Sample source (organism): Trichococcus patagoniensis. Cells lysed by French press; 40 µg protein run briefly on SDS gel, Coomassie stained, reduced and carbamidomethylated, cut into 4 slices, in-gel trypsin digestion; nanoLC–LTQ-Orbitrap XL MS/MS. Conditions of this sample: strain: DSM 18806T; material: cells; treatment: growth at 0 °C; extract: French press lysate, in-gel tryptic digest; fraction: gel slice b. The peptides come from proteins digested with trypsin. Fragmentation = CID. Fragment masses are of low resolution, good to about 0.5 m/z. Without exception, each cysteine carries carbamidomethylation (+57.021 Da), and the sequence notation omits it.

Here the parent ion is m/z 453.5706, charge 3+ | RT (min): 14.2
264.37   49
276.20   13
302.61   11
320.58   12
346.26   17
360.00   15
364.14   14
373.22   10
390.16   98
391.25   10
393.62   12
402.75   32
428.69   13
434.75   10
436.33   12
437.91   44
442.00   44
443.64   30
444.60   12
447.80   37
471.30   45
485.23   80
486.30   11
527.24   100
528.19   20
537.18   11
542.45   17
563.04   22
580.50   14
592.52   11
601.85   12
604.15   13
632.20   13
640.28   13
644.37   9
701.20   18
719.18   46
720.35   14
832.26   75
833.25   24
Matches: {"AQREFSLHNTR": "firm, 99%"}
Monoisotopic mass: 1357.6851 Da
Explained intensity: 68%
Bond coverage: 8 of 10
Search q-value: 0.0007
From protein: Elongation factor G (fusA, A0A2T5IP98)
Organism: Trichococcus patagoniensis
Neutral mass: 1357.690 Da
Residues the ladder does not order: R3-E4, T10-R11
Annotated peaks:
527.24  y4
390.16  y3
485.23  b4 or b8²⁺
832.26  b7
264.37  y4²⁺
719.18  b6
437.91  y7²⁺
447.80  p-H2O³⁺
833.25  b7 iso1
528.19  y4 iso1
542.45  b9²⁺
360.00  b6²⁺
720.35  b6 iso1
580.50  y9²⁺
364.14  y6²⁺
640.28  y5
632.20  b5
276.20  y2
320.58  y5²⁺
391.25  y3 iso1
644.37  y10²⁺